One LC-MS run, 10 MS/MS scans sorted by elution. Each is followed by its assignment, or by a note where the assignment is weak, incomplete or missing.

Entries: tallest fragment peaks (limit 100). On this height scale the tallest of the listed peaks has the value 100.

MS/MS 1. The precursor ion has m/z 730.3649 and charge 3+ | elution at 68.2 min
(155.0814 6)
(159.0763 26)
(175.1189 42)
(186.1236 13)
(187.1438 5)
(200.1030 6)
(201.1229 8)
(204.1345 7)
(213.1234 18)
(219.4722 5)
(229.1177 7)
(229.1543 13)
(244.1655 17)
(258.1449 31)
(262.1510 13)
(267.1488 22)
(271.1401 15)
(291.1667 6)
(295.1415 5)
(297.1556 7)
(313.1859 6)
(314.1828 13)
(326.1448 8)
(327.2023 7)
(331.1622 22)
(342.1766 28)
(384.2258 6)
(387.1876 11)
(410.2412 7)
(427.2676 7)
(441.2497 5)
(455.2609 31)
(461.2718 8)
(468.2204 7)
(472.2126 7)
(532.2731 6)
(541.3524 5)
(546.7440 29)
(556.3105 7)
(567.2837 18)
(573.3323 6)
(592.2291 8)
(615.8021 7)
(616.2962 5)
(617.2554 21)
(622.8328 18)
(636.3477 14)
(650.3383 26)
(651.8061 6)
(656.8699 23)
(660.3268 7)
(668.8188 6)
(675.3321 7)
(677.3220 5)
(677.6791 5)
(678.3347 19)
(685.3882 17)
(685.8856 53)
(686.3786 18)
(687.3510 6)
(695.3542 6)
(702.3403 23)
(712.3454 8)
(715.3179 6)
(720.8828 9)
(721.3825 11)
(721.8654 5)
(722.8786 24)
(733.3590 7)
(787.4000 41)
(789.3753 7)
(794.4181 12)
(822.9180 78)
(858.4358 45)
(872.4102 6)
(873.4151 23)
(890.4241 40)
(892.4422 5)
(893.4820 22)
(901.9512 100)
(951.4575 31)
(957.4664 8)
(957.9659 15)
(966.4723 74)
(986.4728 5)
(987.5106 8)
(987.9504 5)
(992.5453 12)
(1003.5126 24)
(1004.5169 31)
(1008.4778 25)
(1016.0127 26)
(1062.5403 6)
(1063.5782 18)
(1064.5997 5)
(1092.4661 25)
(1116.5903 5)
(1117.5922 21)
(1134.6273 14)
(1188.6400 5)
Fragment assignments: {"y1 +R": 175.1189, "y2 +S": 262.1510, "y11^2+": 622.8328, "y13^2+ +AE": 722.8786, "y14^2+ +E": 787.4000, "y15^2+ +A": 822.9180, "y16^2+ +A": 858.4358, "y17^2+ +S": 901.9512, "y18^2+ +E": 966.4723, "y19^2+ +V": 1016.0127, "y19^3+": 677.6791, "b2 +SA": 159.0763, "b3 +V": 258.1449, "b4 +E": 387.1876, "b7 +SAA": 616.2962, "y3-NH3": 342.1766, "y18-H2O^2+": 957.4664, "y18-NH3^2+": 957.9659}
Rank 1: SAVESAAEAETRPSTSAK[Carbamidomethyl]PSR
Est. probability: 65%
Next best: -
Measured neutral mass: 2188.073 Da

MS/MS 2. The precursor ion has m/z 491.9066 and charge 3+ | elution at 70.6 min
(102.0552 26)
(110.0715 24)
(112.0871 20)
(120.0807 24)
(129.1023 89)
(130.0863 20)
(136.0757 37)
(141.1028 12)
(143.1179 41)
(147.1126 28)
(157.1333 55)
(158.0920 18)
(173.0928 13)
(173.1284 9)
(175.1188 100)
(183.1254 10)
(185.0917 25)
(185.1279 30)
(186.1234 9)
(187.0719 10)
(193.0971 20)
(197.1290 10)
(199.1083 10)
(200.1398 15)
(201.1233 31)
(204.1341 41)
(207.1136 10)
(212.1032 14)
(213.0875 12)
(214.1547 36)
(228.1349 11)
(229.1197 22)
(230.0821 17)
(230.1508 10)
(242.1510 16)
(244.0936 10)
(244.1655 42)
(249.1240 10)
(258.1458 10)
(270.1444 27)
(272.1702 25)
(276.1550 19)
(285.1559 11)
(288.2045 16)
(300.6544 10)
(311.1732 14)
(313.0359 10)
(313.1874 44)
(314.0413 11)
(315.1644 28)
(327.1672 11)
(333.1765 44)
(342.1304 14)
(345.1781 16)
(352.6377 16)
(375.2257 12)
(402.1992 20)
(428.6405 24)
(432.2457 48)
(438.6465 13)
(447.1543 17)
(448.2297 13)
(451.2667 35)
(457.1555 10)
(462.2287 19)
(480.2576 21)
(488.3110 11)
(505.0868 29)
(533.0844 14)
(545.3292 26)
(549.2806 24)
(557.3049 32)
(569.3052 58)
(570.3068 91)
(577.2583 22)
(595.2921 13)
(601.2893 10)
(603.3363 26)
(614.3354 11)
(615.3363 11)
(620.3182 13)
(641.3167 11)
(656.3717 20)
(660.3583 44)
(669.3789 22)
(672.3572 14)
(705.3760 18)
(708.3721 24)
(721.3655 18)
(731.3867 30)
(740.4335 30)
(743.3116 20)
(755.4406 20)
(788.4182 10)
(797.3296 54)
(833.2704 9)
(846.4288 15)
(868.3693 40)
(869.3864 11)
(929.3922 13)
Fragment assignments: {"y1 +K": 147.1126, "y2 +E[Carbamidomethyl]": 333.1765, "y3 +V": 432.2457, "y4 +L": 545.3292, "y5 +D": 660.3583, "y6 +A": 731.3867, "y7 +G": 788.4182, "b2 +TK": 230.1508, "b3 +D": 345.1781, "b3^2+": 173.0928, "b7": 743.3116, "b9 +AD": 929.3922, "y1-H2O": 129.1023, "y1-NH3": 130.0863, "y2-H2O": 315.1644, "b3-H2O": 327.1672, "b8-NH3": 797.3296, "immonium E": 102.0552}
Rank 1: TKDPEDGADLVE[Carbamidomethyl]K
Est. probability: 65%
Next best: -
Measured neutral mass: 1472.698 Da

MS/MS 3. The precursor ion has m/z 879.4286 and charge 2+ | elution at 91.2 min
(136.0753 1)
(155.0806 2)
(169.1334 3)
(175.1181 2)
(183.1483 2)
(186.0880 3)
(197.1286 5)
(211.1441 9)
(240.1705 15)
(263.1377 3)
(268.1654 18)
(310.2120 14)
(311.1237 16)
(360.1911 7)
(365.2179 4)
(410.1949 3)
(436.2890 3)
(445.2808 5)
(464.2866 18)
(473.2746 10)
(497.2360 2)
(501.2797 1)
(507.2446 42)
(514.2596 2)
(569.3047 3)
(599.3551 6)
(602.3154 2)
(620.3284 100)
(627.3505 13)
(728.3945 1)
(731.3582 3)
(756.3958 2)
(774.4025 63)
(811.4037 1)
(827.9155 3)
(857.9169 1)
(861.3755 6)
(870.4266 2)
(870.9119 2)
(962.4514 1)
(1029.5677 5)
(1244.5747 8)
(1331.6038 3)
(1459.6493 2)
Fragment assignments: {"y9": 962.4514, "y12 +PNA": 1244.5747, "y13 +S": 1331.6038, "y15 +GA": 1459.6493, "b2 +AN": 186.0880, "b6": 514.2596, "b6-NH3": 497.2360, "precursor-H2O^2+": 870.4266, "precursor-NH3^2+": 870.9119}
Rank 1: ANIGASPNASDAAEEVNK
Est. probability: 65%
Next best: -
Measured neutral mass: 1756.843 Da

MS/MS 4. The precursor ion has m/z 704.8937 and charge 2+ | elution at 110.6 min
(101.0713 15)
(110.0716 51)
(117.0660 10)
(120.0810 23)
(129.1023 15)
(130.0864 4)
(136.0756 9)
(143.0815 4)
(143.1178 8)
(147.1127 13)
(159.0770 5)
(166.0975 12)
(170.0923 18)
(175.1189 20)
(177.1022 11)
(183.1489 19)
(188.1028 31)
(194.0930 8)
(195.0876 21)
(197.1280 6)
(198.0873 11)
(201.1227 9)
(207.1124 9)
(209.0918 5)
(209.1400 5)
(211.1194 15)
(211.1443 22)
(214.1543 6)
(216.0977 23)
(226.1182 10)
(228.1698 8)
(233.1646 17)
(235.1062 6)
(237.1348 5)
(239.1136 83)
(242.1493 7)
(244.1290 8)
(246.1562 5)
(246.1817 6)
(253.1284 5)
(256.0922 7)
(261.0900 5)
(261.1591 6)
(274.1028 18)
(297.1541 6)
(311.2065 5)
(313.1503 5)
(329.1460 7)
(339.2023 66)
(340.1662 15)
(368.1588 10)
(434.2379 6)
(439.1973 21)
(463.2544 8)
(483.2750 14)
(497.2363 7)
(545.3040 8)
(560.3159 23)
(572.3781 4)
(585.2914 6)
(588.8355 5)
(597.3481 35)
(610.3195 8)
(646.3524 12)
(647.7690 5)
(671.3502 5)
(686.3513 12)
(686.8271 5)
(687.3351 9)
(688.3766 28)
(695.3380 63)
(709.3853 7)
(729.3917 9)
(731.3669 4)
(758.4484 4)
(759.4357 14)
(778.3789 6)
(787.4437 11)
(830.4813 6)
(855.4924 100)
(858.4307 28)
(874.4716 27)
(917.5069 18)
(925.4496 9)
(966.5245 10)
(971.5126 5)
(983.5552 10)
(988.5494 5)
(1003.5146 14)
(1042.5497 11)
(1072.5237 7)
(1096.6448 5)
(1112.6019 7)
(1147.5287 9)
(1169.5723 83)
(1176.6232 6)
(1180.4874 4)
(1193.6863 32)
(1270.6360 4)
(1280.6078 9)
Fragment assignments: {"y1 +K": 147.1127, "y2 +V": 246.1817, "y5 +NVI": 572.3781, "y7 +GE": 758.4484, "y8 +P": 855.4924, "y9 +Q": 983.5552, "y10 +L": 1096.6448, "y11 +P": 1193.6863, "y11^2+": 597.3481, "b2 +[Carbamidomethyl]-SA": 216.0977, "b3 +P": 313.1503, "y1-H2O": 129.1023, "y1-NH3": 130.0864, "y2-H2O": 228.1698, "y9-NH3": 966.5245, "y9-H2O^2+": 483.2750, "y11-NH3^2+": 588.8355, "b2-H2O": 198.0873, "a1": 117.0660, "a2": 188.1028, "int(PLQ)": 339.2023, "int(PGENV)": 497.2363, "int(PGENVI)": 610.3195, "immonium Q": 101.0713}
Rank 1: [Carbamidomethyl]-SAPLQPGENVIVK
Est. probability: 70%
Next best: -
Measured neutral mass: 1407.773 Da

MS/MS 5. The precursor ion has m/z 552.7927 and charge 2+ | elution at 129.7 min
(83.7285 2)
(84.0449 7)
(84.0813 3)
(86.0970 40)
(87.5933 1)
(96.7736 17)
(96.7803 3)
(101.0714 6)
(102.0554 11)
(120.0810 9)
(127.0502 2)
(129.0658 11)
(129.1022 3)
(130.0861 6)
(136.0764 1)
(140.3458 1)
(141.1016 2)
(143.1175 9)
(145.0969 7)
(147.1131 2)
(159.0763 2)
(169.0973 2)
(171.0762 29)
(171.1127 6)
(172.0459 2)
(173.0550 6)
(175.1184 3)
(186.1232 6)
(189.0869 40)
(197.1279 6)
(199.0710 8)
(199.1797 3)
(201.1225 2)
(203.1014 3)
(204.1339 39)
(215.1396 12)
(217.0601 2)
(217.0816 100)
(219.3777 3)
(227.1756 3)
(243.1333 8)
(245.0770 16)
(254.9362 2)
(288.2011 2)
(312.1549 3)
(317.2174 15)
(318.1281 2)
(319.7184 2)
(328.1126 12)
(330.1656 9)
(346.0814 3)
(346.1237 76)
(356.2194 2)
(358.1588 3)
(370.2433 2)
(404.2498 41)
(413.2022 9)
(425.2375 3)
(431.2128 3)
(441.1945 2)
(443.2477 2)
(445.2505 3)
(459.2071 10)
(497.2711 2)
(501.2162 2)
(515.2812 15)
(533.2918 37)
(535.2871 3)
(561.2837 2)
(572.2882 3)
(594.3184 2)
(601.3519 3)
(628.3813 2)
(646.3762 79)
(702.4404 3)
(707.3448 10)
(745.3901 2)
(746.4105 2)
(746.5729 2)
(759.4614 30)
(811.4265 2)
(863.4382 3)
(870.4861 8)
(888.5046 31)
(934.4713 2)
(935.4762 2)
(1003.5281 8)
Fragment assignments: no assignments
Rank 1: unassigned
Measured neutral mass: 1103.571 Da

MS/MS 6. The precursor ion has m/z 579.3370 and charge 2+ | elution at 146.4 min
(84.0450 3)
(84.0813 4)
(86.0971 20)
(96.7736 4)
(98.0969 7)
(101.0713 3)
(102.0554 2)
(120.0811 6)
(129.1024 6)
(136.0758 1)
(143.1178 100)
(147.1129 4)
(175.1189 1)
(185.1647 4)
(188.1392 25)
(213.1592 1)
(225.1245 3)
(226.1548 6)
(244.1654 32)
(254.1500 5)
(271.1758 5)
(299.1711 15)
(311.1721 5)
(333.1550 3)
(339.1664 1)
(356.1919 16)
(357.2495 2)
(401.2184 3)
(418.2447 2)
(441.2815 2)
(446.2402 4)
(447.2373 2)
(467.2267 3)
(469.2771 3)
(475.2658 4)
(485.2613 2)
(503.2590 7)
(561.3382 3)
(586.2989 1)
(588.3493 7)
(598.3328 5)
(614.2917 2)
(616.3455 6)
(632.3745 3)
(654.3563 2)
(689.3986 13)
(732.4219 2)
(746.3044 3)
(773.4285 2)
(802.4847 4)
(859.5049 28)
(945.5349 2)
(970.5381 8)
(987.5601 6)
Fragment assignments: {"y1 +K": 147.1129, "y2 +P": 244.1654, "y3 +I": 357.2495, "y5 +GF": 561.3382, "y6 +A": 632.3745, "y7 +G": 689.3986, "y8 +I": 802.4847, "y9 +G": 859.5049, "y10 +Q": 987.5601, "b2 +[Carbamidomethyl]-IQ": 299.1711, "b3 +G": 356.1919, "b4 +I": 469.2771, "b7 +GAG": 654.3563, "y1-H2O": 129.1024, "y2-H2O": 226.1548, "y10-NH3": 970.5381, "b3-NH3": 339.1664, "a1": 143.1178, "a2": 271.1758, "a4": 441.2815, "int(GAGF)": 333.1550, "immonium Q-NH3": 84.0450, "immonium K-NH3": 84.0813, "immonium L/I": 86.0971, "immonium Q": 101.0713, "immonium F": 120.0811}
Rank 1: [Carbamidomethyl]-IQGIGAGFIPK
Est. probability: 90%
Next best: -
Chemical formula: C54H88N14O14; Calculated monoisotopic mass: 1156.6604 Da; Matched intensity: 72%; Bond coverage: 10 of 10; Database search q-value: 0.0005; Measured neutral mass: 1156.659 Da

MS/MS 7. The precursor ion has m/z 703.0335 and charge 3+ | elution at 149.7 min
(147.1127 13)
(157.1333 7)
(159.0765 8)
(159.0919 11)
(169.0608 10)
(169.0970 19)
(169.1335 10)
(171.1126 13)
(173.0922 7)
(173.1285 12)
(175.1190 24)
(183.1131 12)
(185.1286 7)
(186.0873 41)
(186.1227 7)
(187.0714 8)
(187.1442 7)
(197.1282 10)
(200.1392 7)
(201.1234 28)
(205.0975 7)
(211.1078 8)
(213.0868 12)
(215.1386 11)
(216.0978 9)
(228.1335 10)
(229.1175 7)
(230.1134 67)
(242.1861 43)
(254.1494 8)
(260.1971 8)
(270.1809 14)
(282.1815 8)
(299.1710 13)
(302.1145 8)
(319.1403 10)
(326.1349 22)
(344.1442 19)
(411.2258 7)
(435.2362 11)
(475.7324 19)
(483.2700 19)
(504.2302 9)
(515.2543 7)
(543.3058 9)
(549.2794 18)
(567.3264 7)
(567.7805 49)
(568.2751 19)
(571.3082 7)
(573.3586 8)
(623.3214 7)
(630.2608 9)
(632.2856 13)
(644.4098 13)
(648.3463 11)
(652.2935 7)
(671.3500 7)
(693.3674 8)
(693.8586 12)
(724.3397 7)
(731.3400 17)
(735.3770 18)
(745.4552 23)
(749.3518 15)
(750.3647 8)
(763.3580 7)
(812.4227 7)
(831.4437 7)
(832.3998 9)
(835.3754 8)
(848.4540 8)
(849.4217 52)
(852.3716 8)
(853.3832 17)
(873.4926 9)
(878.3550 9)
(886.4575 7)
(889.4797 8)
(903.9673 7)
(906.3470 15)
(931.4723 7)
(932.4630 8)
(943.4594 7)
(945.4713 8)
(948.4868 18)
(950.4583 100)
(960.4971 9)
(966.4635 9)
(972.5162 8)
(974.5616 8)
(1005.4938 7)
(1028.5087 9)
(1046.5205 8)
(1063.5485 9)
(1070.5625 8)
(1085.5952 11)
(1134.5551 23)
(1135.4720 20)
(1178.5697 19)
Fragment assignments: {"y1 +R": 175.1190, "y3 +PY": 435.2362, "y4 +N": 549.2794, "y5 +V": 648.3463, "y6 +S": 735.3770, "y7 +N": 849.4217, "y8 +V": 948.4868, "b1 +[Carbamidomethyl]-E": 187.0714, "b6": 749.3518, "b8 +PV": 945.4713, "b9 +T": 1046.5205, "y7-NH3": 832.3998, "y8-NH3": 931.4723, "b5-H2O": 568.2751, "b6-H2O": 731.3400, "b9-H2O": 1028.5087, "b9-NH3^2+": 515.2543, "a1": 159.0765, "a2": 230.1134}
Rank 1: [Carbamidomethyl]-EAAEKYPVTLVNSVNPYR
Est. probability: 70%
Next best: -
Measured neutral mass: 2106.079 Da

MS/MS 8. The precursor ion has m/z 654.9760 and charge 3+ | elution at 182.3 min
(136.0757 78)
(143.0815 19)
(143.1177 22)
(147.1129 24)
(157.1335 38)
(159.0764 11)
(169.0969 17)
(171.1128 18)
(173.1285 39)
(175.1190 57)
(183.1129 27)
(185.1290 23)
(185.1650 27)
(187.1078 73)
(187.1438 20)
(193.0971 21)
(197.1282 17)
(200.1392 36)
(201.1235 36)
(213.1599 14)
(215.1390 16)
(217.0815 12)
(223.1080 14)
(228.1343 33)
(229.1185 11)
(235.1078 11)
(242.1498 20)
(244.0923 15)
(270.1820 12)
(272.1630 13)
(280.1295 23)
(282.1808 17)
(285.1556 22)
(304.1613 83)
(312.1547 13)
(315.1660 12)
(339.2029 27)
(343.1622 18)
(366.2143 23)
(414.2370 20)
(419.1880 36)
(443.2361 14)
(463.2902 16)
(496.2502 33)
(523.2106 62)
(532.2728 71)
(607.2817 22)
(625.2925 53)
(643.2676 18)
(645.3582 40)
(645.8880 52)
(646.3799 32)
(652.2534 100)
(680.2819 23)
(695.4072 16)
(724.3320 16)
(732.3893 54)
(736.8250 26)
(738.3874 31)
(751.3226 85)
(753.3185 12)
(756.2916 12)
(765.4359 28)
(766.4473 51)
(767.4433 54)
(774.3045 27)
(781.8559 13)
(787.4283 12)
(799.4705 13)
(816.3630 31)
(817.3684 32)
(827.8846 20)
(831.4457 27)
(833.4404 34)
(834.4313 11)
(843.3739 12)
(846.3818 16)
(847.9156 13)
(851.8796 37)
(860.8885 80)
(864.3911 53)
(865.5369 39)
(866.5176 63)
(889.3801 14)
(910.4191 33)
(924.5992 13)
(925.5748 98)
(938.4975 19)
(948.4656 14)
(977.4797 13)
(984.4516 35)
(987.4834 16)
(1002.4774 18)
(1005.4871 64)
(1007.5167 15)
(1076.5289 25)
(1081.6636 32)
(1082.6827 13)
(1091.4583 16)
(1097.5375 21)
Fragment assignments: {"y1 +R": 175.1190, "y2 +E": 304.1613, "y3 +D": 419.1880, "y4 +L": 532.2728, "y5 +I": 645.3582, "y6 +S": 732.3893, "y7 +T": 833.4404, "y8 +D": 948.4656, "y9 +G": 1005.4871, "y10 +A": 1076.5289, "b5": 643.2676, "b6 +M": 774.3045, "y9-H2O": 987.4834, "a1": 193.0971, "a2": 280.1295, "int(LAG)": 242.1498, "int(AGD)": 244.0923, "immonium Y": 136.0757}
Rank 1: [Carbamidomethyl]-YSTYAMLAGDTSILDER
Est. probability: 60%
Next best: -
Measured neutral mass: 1961.906 Da

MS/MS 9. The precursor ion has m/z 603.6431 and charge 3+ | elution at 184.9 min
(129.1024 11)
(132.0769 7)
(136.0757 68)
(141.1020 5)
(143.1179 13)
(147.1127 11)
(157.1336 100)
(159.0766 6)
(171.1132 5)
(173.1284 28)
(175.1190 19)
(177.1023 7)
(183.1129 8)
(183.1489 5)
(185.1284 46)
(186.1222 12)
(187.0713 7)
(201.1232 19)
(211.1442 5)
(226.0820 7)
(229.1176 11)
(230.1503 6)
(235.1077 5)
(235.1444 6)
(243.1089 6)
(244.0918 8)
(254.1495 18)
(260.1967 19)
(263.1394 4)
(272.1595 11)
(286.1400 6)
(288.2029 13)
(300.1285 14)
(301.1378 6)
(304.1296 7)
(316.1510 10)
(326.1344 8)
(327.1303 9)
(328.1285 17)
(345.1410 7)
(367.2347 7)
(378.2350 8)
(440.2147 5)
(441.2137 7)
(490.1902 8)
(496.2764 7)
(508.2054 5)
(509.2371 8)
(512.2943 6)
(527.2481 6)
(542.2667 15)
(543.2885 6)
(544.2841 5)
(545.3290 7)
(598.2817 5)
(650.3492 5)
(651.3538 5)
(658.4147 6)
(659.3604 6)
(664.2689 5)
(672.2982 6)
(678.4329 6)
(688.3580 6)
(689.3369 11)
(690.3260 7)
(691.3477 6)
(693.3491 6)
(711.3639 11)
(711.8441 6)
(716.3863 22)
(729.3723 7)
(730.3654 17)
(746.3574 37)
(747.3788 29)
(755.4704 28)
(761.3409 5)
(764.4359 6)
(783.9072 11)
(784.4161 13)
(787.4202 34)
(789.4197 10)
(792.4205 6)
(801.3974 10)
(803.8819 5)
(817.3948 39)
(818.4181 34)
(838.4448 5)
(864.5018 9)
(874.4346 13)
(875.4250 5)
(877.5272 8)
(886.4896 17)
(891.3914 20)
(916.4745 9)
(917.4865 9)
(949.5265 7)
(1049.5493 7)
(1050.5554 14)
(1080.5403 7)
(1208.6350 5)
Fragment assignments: {"y1 +K": 147.1127, "y2 +L": 260.1967, "y5 +VAD": 545.3290, "y6 +L": 658.4147, "y7 +P": 755.4704, "y7^2+": 378.2350, "y15^2+": 783.9072, "b2 +NQ": 243.1089, "b3 +G": 300.1285, "b6 +GLG": 527.2481, "b7 +D[Cation:Na]": 664.2689, "b9 +IN": 891.3914, "y1-H2O": 129.1024, "b2-NH3": 226.0820, "b6-H2O": 509.2371, "immonium Y": 136.0757, "y15^2+ isotope": 784.4161}
Rank 1: NQGGLGDINYPLVADLK, carrying a sodium ion in place of a proton (+21.982 Da) at an undetermined site
Est. probability: 90%
Next best: -
Measured neutral mass: 1807.907 Da

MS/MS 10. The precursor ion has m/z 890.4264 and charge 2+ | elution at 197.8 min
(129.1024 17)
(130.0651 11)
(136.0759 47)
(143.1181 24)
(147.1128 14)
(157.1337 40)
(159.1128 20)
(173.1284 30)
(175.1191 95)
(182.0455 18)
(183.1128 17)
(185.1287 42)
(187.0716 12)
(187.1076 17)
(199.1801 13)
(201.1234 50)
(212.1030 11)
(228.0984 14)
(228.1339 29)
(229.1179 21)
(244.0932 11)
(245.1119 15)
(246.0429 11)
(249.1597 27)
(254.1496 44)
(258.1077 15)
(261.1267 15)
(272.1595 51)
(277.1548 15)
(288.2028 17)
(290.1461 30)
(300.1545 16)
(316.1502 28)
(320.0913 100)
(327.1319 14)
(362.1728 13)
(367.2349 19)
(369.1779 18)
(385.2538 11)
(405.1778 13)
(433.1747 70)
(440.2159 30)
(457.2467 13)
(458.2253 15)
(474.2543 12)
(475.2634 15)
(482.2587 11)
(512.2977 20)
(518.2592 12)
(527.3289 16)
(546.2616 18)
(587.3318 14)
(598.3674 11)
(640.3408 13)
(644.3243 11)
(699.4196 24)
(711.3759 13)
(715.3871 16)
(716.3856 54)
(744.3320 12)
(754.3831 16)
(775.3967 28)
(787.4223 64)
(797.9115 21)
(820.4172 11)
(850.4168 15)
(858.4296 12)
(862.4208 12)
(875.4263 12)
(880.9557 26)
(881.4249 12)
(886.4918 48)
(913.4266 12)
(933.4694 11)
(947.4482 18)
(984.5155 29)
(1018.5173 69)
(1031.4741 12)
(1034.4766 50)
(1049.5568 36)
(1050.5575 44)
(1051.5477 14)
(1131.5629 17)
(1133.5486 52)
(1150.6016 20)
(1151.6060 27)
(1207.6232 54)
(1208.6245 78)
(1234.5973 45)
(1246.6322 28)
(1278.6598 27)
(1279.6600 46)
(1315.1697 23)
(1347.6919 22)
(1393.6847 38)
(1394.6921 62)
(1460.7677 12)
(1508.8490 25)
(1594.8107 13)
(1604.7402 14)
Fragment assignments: {"y1 +K": 147.1128, "y10": 1018.5173, "y11 +D": 1133.5486, "y12 +T": 1234.5973, "y13 +L": 1347.6919, "y14 +L": 1460.7677, "b2 +[Carbamidomethyl]-DM[Oxidation]": 320.0913, "b3 +L": 433.1747, "b4 +L": 546.2616, "y1-H2O": 129.1024, "y2-NH3": 201.1234, "b3-CH4SO": 369.1779, "b4-CH4SO": 482.2587, "b6-H2O": 744.3320, "a3": 405.1778, "precursor-CH4SO^2+": 858.4296, "precursor-H2O^2+": 881.4249}
Rank 1: [Carbamidomethyl]-DM[Oxidation]LLTDPAEAADFVAK
Est. probability: 35%
Next best: -
Measured neutral mass: 1778.838 Da

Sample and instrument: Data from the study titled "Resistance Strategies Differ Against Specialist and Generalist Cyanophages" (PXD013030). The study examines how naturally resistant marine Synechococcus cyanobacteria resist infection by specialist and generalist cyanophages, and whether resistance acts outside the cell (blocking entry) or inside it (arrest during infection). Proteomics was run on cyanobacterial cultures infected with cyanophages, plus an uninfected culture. Conditions of this sample: organism: Synechococcus; treatment: cyanophage infection. Protease used: trypsin. Fragmentation was carried out by HCD, with Q Exactive as the instrument.